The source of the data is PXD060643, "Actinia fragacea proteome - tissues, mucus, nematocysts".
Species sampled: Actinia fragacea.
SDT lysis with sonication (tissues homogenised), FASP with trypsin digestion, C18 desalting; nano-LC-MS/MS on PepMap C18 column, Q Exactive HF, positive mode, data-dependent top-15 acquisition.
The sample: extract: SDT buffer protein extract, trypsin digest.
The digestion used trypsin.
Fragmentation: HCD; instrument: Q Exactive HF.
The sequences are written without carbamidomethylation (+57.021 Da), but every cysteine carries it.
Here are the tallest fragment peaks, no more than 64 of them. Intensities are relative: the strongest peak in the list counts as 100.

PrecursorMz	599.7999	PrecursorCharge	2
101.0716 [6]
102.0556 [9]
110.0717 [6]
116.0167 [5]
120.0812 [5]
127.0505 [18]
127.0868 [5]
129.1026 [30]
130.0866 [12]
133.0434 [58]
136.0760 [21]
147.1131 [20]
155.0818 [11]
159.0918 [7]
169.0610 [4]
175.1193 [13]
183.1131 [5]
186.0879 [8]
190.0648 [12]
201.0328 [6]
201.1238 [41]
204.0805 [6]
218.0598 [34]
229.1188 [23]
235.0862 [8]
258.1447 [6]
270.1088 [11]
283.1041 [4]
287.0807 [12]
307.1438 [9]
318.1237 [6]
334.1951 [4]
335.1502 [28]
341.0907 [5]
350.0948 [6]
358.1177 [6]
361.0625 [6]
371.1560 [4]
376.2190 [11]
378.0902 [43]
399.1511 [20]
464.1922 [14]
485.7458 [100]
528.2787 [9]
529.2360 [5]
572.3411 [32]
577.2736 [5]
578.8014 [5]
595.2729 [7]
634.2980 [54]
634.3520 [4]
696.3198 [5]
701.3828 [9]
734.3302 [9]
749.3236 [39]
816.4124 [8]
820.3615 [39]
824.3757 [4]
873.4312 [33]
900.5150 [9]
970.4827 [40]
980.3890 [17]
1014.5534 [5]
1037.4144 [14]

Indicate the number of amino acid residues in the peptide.
It has 11 residues.

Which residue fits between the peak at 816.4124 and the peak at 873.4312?
Here the gap is 57.0188, a match for glycine (G) with its residue mass of 57.0215.

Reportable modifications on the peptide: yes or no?
No modifications to list.

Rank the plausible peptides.
VEPGDEPVTQK
Estimated confidence: 99%

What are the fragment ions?
147.1131 y1
376.2190 y3
572.3411 y5
701.3828 y6
816.4124 y7
873.4312 y8
970.4827 y9
485.7458 y9^2
229.1188 b2
129.1026 y1-18
130.0866 y1-17
258.1447 y2-17
201.1238 a2
270.1088 internal-PGD
399.1511 internal-EPGD
595.2729 internal-PGDEPV
101.0716 imm Q
102.0556 imm E

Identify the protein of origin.
AP-3 complex subunit delta (LOC116301682, A0A6P8IID1, Actinia tenebrosa), residues 886 to 896.

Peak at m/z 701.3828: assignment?
m/z: 701.3828 | Ion: y6 | Description: the last 6 residues (EPVTQK), charge 1+

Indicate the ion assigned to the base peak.
For m/z 485.7458, the assignment is y9^2: the last 9 residues (PGDEPVTQK), charge 2+.